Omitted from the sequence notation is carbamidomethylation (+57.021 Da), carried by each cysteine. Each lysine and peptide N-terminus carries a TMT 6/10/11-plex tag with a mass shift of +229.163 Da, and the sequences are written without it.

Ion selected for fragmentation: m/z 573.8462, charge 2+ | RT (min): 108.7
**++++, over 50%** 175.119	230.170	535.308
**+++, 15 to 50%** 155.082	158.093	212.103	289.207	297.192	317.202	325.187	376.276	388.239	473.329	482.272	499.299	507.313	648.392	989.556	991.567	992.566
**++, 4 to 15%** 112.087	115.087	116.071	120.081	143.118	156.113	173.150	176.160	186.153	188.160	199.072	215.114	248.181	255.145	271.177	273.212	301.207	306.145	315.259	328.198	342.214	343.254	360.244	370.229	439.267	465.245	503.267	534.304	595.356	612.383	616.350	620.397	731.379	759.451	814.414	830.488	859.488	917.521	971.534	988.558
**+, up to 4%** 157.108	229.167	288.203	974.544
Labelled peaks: 175.119 (y(1)+ +R), 288.203 (y(2)+ +I), 499.299 (y(5)+ +PGG), 612.383 (y(6)+ +I), 759.451 (y(7)+ +F), 830.488 (y(8)+ +A), 317.202 (b(1)+ +S), 388.239 (b(2)+ +A), 535.308 (b(3)+ +F), 648.392 (b(4)+ +I), 859.488 (b(7)+ +PGG), 157.108 (y(1)-H2O+), 158.093 (y(1)-NH3+), 271.177 (y(2)-NH3+), 328.198 (y(3)-NH3+), 482.272 (y(5)-NH3+), 595.356 (y(6)-NH3+), 370.229 (b(2)-H2O+), 289.207 (a(1)+), 360.244 (a(2)+), 507.313 (a(3)+), 620.397 (a(4)+), 155.082 (internal-PG), 212.103 (internal-PGG), 325.187 (internal-IPGG), 112.087 (R-NH3 immonium), 120.081 (F immonium), 230.170 (intact tag)
Matches:
1) SAFIPGGIR (confident)
Formula: C50[13C]4H88N13[15N]O13
Precursor mass error: +1.6 ppm
Explained intensity: 65%
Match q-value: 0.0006
Order taken from the database: P5-G7

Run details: The sample derives from Emiliania huxleyi. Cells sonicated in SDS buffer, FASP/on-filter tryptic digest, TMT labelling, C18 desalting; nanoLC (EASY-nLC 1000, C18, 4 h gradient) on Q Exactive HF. Protein cleavage by trypsin. The mass spectrometer used was Q Exactive HF, with HCD as the fragmentation method.